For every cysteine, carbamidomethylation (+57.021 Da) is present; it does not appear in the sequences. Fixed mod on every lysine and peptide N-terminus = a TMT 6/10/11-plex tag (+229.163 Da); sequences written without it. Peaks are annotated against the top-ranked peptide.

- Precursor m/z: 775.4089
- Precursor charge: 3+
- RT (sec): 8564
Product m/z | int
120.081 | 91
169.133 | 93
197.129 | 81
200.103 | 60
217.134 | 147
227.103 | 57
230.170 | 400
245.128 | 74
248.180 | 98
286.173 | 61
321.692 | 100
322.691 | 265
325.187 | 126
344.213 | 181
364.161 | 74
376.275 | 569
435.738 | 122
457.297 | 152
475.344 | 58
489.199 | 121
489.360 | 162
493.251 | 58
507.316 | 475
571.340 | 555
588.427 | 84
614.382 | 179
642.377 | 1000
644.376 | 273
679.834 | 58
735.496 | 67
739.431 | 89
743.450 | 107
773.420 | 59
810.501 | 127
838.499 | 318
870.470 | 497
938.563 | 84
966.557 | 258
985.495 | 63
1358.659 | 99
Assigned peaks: 376.275: y1 +K, 507.316: y2 +M, 644.376: y3 +H, 322.691: y3(2+), 773.420: y4 +E, 870.470: y5 +P, 435.738: y5(2+), 985.495: y6 +D, 493.251: y6(2+), 1358.659: y9 +PFE, 679.834: y9(2+), 344.213: b1 +N, 457.297: b2 +L, 571.340: b3 +N, 642.377: b4 +A, 739.431: b5 +P, 838.499: b6 +V, 966.557: b7 +Q, 614.382: a4, 810.501: a6, 938.563: a7, 169.133: PV-CO internal, 197.129: PV internal, 217.134: PF-CO internal, 227.103: PE internal, 245.128: PF internal, 325.187: PVQ internal, 364.161: PEH internal, 489.199: PFED internal, 120.081: imm. F, 230.170: intact tag
Interpretation: NLNAPVQPFEDPEHMK
How sure: confident, 99%
Alternative assignments: none
Modifications: only the fixed ones
Monoisotopic mass: 2323.2036 Da
Precursor mass error: +0.5 ppm
Share of listed intensity explained: 89%
Bond coverage: 13 of 15
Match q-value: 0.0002
Protein: Prolow-density lipoprotein receptor-related protein 1 (LRP1, Q07954)
Residues: 2219-2234
Taxon: Homo sapiens
Observed mass: 2323.205 Da
Stretches of unproven order: P8-E10

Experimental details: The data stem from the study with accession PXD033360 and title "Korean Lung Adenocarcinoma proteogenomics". The sample was sourced from Homo sapiens. Sample details: material: lung tissue; clinical group: never-smoker lung adenocarcinoma without EGFR or ALK alteration; extract: tryptic peptides, high-pH reversed-phase fraction, global proteome; fraction: 10. Digestion: trypsin. Acquired on Q Exactive with HCD.